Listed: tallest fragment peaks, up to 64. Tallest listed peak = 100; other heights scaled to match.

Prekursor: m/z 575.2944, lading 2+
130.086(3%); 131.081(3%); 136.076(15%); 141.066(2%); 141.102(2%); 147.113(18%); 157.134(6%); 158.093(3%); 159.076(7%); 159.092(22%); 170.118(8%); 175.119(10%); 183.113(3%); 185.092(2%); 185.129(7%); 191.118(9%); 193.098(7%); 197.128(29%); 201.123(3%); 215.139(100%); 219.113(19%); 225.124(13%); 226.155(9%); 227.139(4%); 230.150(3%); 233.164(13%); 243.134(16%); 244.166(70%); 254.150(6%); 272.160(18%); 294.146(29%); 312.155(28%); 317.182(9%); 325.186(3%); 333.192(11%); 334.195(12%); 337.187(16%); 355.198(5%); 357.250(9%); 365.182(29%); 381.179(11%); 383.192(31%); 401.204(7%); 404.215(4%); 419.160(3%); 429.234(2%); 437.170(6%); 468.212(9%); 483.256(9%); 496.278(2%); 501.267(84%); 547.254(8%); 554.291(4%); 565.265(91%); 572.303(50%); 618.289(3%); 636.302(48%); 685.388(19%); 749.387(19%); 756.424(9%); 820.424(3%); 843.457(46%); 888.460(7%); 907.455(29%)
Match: EISALAPSSM(ox)K
Probability: 99%
Chemical formula: C48H84N12O18S; Monoisotopic mass: 1148.5747 Da; Error: -0.4 ppm; Intensity explained: 69%; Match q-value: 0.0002
Fragment assignments: y1 147.113, y2 294.146, y3 381.179, y4 468.212, y5 565.265, y6 636.302, y7 749.387, y8 820.424, y9 907.455, b2 243.134, b4 401.204, y1-NH3 130.086, y2-CH4SO 230.150, y3-CH4SO 317.182, y4-CH4SO 404.215, y5-CH4SO 501.267, y5-H2O 547.254, y6-CH4SO 572.303, y6-H2O 618.289, y7-CH4SO 685.388, y8-CH4SO 756.424, y9-CH4SO 843.457, b2-H2O 225.124, b3-H2O 312.155, b4-H2O 383.192, b5-H2O 496.278, a2 215.139, int SA-CO 131.081, int SA-H2O 141.066, int AL-CO 157.134, int SA 159.076, int IS-H2O 183.113, int PS 185.092, int AL 185.129, int IS 201.123, int ISA-H2O 254.150, int ISA 272.160, int PSSM(ox) 419.160

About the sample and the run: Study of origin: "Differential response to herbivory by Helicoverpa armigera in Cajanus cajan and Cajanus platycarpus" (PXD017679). The specimen is from Cajanus cajan. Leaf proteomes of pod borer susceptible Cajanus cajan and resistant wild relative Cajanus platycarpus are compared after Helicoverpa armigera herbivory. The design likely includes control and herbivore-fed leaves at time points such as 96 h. Conditions of this sample: material: leaf. Proteins were digested with trypsin. Instrument: Q Exactive HF.